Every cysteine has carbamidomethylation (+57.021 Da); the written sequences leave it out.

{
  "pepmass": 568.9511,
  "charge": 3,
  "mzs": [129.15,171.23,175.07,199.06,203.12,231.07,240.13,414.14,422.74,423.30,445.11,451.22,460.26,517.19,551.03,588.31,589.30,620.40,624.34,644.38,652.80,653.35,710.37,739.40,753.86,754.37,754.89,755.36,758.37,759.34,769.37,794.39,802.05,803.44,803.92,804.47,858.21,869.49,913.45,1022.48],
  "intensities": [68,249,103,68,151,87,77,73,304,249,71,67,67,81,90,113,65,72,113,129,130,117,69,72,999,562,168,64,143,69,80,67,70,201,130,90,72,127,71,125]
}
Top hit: VVSDESEDVRTEALR
Confidence in the match: 99%
Mods: none | Monoisotopic mass: 1703.8326 Da | Precursor error: -0.7 ppm | Share of listed intensity explained: 40% | Bond coverage: 7 of 14 | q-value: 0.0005 | Protein: Putative signal transduction protein with Nacht domain (Tery_2496, Q111X1) | Residues: 1175-1189 | Observed mass: 1703.831 Da | Order not shown by the fragments: S6-D8, V9-L14
Matched peaks: y1 = 175.07, y7^2 = 422.74, y10^2 = 588.31, y11^2 = 652.80, y12^2 = 710.37, y13^2 = 753.86, y14^2 = 803.44, b2 = 199.06, y14-H2O^2 = 794.39, a2 = 171.23

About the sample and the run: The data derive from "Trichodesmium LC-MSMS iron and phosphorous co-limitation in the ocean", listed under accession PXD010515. Sampled organism(s): Trichodesmium erythraeum IMS101. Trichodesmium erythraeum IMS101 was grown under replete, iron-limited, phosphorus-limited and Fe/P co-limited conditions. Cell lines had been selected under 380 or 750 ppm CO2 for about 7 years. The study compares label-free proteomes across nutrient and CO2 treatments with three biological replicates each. The sample: strain: IMS101. The digest was prepared with trypsin. The mass spectrometer was Orbitrap Fusion. Fragment tolerance: 0.5 m/z.